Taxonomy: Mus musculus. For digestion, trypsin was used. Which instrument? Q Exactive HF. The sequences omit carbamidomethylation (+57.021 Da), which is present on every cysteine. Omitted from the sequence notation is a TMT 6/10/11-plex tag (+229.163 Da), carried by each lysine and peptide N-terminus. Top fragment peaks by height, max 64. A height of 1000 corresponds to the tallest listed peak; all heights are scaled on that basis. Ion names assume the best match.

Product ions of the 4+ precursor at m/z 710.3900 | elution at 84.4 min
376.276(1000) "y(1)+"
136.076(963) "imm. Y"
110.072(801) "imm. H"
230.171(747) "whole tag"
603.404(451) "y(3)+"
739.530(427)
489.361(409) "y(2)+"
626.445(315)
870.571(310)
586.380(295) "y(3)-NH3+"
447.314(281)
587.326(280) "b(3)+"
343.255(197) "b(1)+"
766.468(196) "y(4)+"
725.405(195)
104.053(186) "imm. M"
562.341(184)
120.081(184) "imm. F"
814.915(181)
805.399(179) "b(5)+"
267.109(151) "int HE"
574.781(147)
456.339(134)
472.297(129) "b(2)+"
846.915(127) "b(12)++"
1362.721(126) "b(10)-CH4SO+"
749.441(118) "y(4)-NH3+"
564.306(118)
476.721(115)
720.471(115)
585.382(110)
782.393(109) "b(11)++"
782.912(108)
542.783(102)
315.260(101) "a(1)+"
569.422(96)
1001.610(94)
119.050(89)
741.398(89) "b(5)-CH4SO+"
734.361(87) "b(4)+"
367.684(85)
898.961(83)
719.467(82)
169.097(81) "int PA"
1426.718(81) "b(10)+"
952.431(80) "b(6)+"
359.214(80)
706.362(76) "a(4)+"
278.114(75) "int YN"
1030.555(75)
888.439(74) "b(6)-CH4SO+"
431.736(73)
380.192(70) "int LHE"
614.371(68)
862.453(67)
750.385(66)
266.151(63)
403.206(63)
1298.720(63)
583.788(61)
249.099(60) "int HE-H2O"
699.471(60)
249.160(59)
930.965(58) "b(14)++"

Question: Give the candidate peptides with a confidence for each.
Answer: IEDM[Oxidation]AM[Oxidation]LTFLHEPAVLYNLK (confidence 99%)
Likely also present: LILGLMMPPAHYDAK/3 at m/z 710.08, with y(2)+ 447.314, b(2)+ 456.339, y(3)+ 562.341, b(3)+ 569.422, b(4)+ 626.445, y(4)+ 725.405, b(5)+ 739.530, b(6)+ 870.571, b(7)+ 1001.610, y(7)+ 1030.555